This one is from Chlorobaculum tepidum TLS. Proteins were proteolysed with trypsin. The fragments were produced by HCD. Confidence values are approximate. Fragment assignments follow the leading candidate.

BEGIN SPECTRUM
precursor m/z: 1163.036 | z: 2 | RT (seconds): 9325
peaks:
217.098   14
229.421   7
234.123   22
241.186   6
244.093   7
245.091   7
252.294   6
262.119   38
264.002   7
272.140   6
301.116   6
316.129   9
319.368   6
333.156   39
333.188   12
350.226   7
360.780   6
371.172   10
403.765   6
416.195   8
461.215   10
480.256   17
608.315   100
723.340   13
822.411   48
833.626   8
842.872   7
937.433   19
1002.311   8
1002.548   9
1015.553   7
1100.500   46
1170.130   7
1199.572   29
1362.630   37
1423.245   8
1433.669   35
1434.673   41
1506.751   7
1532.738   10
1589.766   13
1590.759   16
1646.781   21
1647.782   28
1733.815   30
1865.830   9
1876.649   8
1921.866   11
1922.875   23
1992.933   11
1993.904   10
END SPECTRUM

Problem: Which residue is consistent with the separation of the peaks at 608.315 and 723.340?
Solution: For a gap of 115.025, the match is aspartate (D), with residue mass 115.027.

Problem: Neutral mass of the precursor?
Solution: (m/z − 1.00728) × 2 = 2324.057 Da.

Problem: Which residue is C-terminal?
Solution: R, that is, arginine.

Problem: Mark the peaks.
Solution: y3+ = 333.19, y4+ = 480.26, y6+ = 608.32, y7+ = 723.34, y8+ = 822.41, y9+ = 937.43, y10+ = 1100.50, y11+ = 1199.57, y12+ = 1362.63, y13+ = 1433.67, y14+ = 1532.74, y15+ = 1589.77, y16+ = 1646.78, y17+ = 1733.82, y19+ = 1921.87, b2+ = 262.12, b3+ = 333.16, b5+ = 461.22, b2-NH3+ = 245.09, b3-NH3+ = 316.13, a2+ = 234.12, int(DGA) = 244.09, y13+ 13C = 1434.67, y15+ 13C = 1590.76, y16+ 13C = 1647.78, y19+ 13C = 1922.88

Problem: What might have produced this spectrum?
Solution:
- NFAAGMSGGVAYVYDVDGAFTGR (confident, 99%)

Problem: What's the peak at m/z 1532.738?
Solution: The peak at m/z 1532.738 is assigned to y14+, which represents the last 14 residues (VAYVYDVDGAFTGR), charge 1+.

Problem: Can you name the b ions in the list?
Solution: b2, b3 and b5.

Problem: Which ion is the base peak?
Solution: The ion at m/z 608.315 is y6+, corresponding to the last 6 residues (GAFTGR), charge 1+.

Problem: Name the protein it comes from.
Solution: Glutamate synthase [NADPH] large chain (gltB, Q8KFC6), residues 1420 to 1442.